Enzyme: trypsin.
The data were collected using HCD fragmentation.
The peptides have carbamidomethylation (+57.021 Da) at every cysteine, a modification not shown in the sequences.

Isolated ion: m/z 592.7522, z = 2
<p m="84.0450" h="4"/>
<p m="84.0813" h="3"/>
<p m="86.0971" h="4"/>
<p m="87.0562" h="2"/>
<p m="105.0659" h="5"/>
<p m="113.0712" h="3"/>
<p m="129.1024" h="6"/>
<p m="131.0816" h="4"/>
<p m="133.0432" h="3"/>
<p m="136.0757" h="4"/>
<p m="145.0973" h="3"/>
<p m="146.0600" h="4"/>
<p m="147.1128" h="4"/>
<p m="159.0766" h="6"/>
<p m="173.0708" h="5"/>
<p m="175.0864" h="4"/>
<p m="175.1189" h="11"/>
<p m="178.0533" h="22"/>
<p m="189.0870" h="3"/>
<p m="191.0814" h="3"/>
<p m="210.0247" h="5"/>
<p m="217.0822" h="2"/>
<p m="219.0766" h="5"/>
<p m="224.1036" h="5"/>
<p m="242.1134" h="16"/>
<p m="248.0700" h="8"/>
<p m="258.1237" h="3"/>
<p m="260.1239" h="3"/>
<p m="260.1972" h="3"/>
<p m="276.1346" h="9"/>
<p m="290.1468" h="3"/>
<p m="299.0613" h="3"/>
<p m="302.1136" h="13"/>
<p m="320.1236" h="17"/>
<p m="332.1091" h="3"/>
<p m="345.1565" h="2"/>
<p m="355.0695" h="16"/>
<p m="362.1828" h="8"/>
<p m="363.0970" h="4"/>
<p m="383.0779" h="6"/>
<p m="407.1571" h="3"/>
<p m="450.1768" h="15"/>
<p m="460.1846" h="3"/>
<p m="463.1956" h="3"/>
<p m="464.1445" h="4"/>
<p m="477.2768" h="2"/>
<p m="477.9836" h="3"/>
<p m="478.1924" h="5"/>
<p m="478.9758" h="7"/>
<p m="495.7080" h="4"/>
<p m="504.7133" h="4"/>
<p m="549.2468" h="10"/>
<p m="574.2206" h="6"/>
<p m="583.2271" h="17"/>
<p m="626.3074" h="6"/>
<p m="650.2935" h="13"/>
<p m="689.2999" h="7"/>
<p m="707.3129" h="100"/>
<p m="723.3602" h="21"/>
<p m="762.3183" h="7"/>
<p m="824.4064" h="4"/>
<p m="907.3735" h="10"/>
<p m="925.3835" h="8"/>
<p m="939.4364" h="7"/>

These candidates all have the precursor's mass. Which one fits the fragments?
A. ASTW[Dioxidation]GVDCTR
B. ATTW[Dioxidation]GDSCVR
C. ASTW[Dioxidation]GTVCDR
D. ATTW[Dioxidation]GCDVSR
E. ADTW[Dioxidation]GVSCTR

C, ASTW[Dioxidation]GTVCDR. Count of matched b and y ions: 8 for A, 1 for B, 11 for C, 1 for D and 1 for E.

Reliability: probable
What each peak is: y6 (707.3129) | internal TW[Dioxidation] (320.1236) | b3-18 (242.1134) | y3 (450.1768) | y5 (650.2935) | internal TW[Dioxidation]-18 (302.1136) | y1 (175.1189) | y4 (549.2468) | y7-18 (907.3735) | y7 (925.3835) | y6-18 (689.2999) | b2 (159.0766) | b4 (478.1924) | a2 (131.0816) | y8-18^2 (504.7133) | internal STW[Dioxidation] (407.1571) | y2 (290.1468) | y7^2 (463.1956) | imm C(cam) (133.0432) | b4-18 (460.1846) | internal ST (189.0870) | b3 (260.1239) | y6-18^2 (345.1565)